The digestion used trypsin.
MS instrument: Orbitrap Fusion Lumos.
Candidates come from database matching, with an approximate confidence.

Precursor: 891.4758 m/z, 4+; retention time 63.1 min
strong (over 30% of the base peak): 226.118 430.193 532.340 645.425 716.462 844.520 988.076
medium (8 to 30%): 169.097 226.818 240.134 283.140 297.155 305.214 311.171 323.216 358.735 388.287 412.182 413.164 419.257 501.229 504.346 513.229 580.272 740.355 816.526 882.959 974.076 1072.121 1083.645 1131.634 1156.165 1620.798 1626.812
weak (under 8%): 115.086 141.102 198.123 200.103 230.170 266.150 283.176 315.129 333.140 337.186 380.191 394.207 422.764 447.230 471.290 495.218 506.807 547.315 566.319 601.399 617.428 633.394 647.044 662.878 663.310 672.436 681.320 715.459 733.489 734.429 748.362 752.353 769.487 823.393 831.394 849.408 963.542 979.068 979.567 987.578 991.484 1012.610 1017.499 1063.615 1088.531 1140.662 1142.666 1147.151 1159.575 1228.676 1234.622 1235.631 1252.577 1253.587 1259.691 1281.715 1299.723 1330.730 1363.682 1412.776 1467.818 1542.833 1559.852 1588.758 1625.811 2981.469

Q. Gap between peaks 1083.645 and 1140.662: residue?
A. The difference is 57.017, which corresponds to glycine (G), residue mass 57.021.

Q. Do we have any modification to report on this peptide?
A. Yes. Modification list: a TMTpro tag on the N-terminus and a TMTpro tag on K14.

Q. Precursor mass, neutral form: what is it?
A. With 1.00728 as the proton mass, (m/z − 1.00728) × 4 = 3561.874 Da.

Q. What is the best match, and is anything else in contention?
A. [TMTpro]-NLLAQPAAGTTEAK[TMTpro]PAPAPQADTPAAAPQGE
Probability: 0.99
Alternative assignments: none close

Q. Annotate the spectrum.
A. 333.14 y3 +QGE; 430.19 y4 +P; 501.23 y5 +A; 740.36 y8 +PAA; 1252.58 y13; 1588.76 y17; 419.26 b1 +[TMTpro]-N; 532.34 b2 +L; 645.43 b3 +L; 716.46 b4 +A; 844.52 b5 +Q; 1012.61 b7 +PA; 1083.65 b8 +A; 1140.66 b9 +G; 1542.83 b13; 988.08 b14++ +K[TMTpro]; 1072.12 b16++ +PA; 1156.17 b18++ +PA; 315.13 y3-H2O; 412.18 y4-H2O; 413.16 y4-NH3; 823.39 y9-H2O; 979.07 b14-H2O++; 979.57 b14-NH3++; 1063.62 b16-NH3++; 1147.15 b18-H2O++; 504.35 a2; 617.43 a3; 816.53 a5; 141.10 internal-PA-CO; 169.10 internal-PA; 198.12 internal-QP-CO; 200.10 internal-AQ; 226.12 internal-QP; 240.13 internal-PAA; 266.15 internal-PAP; 283.14 internal-PQG; 297.16 internal-AQP; 311.17 internal-PAAA; 337.19 internal-PAPA; 394.21 internal-PAPQ; 513.23 internal-PQADT; 580.27 internal-PAPQAD; 601.40 internal-AK[TMTpro]P; 672.44 internal-AK[TMTpro]PA; 305.21 tag ion; 1253.59 y13 13C

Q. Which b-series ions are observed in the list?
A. b1, b2, b3, b4, b5, b7, b8, b9, b13, b14, b16 and b18.

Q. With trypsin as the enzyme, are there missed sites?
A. Missed sites: 0.

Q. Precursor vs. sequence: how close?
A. The m/z calculates to 891.4804, so the error is -5.1 ppm.